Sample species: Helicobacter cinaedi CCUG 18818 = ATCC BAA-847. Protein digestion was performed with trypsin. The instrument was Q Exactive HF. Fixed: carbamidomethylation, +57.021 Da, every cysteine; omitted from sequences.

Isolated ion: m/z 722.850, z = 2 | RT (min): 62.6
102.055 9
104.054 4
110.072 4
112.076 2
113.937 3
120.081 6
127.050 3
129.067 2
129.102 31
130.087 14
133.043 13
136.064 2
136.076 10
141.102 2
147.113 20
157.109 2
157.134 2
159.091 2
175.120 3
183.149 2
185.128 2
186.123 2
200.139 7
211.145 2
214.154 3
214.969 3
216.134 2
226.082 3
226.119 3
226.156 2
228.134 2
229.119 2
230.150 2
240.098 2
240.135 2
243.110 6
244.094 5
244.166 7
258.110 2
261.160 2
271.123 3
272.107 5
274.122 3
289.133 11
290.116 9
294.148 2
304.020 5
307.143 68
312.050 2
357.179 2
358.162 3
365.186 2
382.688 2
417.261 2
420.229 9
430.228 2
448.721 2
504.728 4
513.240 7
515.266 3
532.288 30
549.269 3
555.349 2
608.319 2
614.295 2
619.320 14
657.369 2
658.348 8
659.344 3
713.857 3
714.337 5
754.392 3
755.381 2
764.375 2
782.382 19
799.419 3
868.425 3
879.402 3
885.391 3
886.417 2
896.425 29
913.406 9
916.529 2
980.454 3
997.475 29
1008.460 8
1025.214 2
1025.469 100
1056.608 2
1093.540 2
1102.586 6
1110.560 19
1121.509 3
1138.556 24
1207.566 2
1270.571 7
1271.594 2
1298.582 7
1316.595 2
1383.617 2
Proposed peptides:
* RIFDSYNEICK (prob. 99%)
Formula: C63H97N17O20S
Theoretical neutral mass: 1443.6816 Da
Explained intensity: 75%
Backbone bonds with an ion: 8 of 10
From protein: AAA family ATPase (HCBAA847_1706, A0AAI8QGR6)
Protein positions: 414-424
Protein's organism: Helicobacter cinaedi
Observed mass: 1443.685 Da
Residues the ladder does not order: R1-F3
Ion assignments: 102.055 imm. E; 120.081 imm. F; 129.102 y1-H2O; 130.087 y1-NH3; 133.043 imm. C(cam); 136.076 imm. Y; 147.113 y1; 226.082 int NE-H2O; 244.094 int NE; 261.160 int IF; 274.122 int IC; 289.133 y2-H2O; 290.116 y2-NH3; 307.143 y2; 357.179 int NEI; 382.688 b6-H2O 2+; 417.261 b3; 420.229 y3; 448.721 b7 2+; 504.728 b8-NH3 2+; 513.240 b8 2+; 515.266 b4-NH3; 532.288 b4; 549.269 y4; 619.320 b5; 714.337 precursor-NH3 2+; 754.392 a6; 764.375 b6-H2O; 782.382 b6; 868.425 a7; 879.402 b7-NH3; 896.425 b7; 913.406 y7; 997.475 a8; 1025.469 b8; 1110.560 a9; 1138.556 b9; 1270.571 y10-H2O; 1298.582 b10